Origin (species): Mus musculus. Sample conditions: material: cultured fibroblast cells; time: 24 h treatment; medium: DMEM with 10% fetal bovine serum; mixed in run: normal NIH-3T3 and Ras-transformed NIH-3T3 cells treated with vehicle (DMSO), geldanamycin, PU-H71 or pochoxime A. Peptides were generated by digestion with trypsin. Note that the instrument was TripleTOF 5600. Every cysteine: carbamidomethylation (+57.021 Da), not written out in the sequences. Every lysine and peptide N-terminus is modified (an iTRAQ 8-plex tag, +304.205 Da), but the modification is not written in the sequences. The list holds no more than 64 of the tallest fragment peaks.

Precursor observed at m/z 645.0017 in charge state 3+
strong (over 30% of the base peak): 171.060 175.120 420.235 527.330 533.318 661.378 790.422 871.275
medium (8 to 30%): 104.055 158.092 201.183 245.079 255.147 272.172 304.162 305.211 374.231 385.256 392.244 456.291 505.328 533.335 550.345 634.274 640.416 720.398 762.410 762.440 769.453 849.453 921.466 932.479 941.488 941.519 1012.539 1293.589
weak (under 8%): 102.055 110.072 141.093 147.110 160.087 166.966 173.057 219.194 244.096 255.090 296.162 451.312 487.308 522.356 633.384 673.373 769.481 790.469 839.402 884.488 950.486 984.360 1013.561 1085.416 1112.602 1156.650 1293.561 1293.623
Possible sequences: {"DLQEMAGDEIAALPR": 0.99}
Mods: only the fixed ones
Chemical formula: C75[13C]7H137N22[15N]O28S
Calculated mass: 1931.9929 Da
Bonds covered: 14 of 14
Observed mass: 1931.983 Da
Order not shown by the fragments: none
Peak labels:
* 175.120 = y1 +R
* 272.172 = y2 +P
* 385.256 = y3 +L
* 456.291 = y4 +A
* 527.330 = y5 +A
* 640.416 = y6 +I
* 769.453 = y7 +E
* 884.488 = y8 +D
* 941.519 = y9 +G
* 1012.539 = y10 +A
* 420.235 = b1 +D
* 533.318 = b2 +L
* 661.378 = b3 +Q
* 790.422 = b4 +E
* 921.466 = b5 +M
* 1293.589 = b9
* 158.092 = y1-NH3
* 255.147 = y2-NH3
* 392.244 = a1
* 505.328 = a2
* 633.384 = a3
* 173.057 = int GD
* 102.055 = immonium E
* 104.055 = immonium M
* 305.211 = tag ion